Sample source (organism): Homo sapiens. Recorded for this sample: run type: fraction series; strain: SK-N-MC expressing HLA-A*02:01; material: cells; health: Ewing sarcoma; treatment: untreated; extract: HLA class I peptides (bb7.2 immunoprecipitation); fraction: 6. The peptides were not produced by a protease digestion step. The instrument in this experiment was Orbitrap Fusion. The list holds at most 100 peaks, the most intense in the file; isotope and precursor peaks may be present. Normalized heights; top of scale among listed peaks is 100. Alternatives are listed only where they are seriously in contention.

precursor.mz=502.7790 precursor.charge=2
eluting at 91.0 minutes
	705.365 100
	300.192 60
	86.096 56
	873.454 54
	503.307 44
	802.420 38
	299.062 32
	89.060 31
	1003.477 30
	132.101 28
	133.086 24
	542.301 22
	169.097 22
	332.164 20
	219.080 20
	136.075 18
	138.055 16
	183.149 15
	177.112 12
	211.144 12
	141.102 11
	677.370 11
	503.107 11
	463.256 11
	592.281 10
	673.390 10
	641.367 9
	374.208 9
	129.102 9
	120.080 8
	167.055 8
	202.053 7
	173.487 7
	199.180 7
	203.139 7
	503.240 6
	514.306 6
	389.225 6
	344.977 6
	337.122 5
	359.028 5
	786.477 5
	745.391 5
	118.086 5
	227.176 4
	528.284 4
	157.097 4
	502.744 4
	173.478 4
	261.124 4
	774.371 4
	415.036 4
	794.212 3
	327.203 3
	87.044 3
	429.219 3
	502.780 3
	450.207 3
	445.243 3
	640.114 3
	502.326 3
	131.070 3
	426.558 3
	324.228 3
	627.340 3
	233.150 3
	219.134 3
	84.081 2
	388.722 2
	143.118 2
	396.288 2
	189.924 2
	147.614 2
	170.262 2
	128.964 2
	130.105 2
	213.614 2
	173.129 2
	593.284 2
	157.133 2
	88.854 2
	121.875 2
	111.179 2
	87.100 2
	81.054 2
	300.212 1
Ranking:
1) AM(ox)LPIYPAI (prob. 99%)
Mods: oxidation on M2 | Precursor mass error: +2.2 ppm | Share of listed intensity explained: 59% | Bonds covered: 7 of 8 | Precursor neutral mass: 1003.543 Da | Order taken from the database: A1-M2
Ion assignments: 86.096 -> imm(L/I), 87.100 -> imm(L/I) 13C, 132.101 -> y1, 136.075 -> imm(Y), 141.102 -> internal PA-CO, 169.097 -> internal PA, 183.149 -> internal LP-CO, 203.139 -> y2, 211.144 -> internal LP, 219.080 -> b2, 261.124 -> internal YP, 300.192 -> y3, 324.228 -> internal LPI, 332.164 -> b3, 374.208 -> internal PIY, 429.219 -> b4, 445.243 -> y4-H2O, 463.256 -> y4, 502.780 -> parent 2+, 514.306 -> a5, 542.301 -> b5, 641.367 -> b6-CH4SO, 673.390 -> y6, 677.370 -> a6, 705.365 -> b6, 786.477 -> y7, 802.420 -> b7, 873.454 -> b8